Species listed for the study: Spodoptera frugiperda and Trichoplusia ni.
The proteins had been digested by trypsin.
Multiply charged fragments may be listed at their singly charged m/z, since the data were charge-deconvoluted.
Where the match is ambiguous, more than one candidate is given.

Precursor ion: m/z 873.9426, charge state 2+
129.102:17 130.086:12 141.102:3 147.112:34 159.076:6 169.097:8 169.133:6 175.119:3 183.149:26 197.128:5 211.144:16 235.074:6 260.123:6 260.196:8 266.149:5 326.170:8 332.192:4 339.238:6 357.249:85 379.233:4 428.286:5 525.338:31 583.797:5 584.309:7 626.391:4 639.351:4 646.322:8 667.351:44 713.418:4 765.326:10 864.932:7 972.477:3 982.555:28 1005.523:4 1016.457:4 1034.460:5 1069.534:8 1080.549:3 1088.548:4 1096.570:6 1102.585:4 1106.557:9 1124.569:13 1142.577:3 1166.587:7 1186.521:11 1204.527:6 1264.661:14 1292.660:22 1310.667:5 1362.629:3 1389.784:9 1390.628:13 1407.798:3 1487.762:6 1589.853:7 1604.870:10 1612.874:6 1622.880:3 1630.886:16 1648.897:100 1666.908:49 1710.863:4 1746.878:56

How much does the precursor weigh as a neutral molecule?
Take the m/z, subtract 1.00728, multiply what remains by 2, and you get 1745.871 Da.

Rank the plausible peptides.
- SATPART(+79.97)PTASTPAPIK (confident, 98%)

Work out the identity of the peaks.
129.102: y1-18; 130.086: y1-17; 141.102: internal PA-28; 147.112: y1; 159.076: b2; 169.097: internal PA; 183.149: internal PI-28; 211.144: internal PI; 260.123: b3; 260.196: y2; 266.149: internal PAP; 339.238: y3-18; 357.249: y3; 379.233: internal PAPI; 428.286: y4; 525.338: y5; 584.309: b6; 626.391: y6; 667.351: b7-98; 713.418: y7; 765.326: b7; 864.932: parent-18^2; 982.555: y10; 1016.457: b10-18; 1034.460: b10; 1124.569: b12-98; 1204.527: b12-18; 1292.660: b14-98; 1362.629: a14; 1389.784: y14-98; 1390.628: b14; 1487.762: y14; 1746.878: parent

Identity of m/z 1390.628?
The annotation at m/z 1390.628 is b14, which stands for the first 14 residues (SATPARTPTASTPA), charge 1+.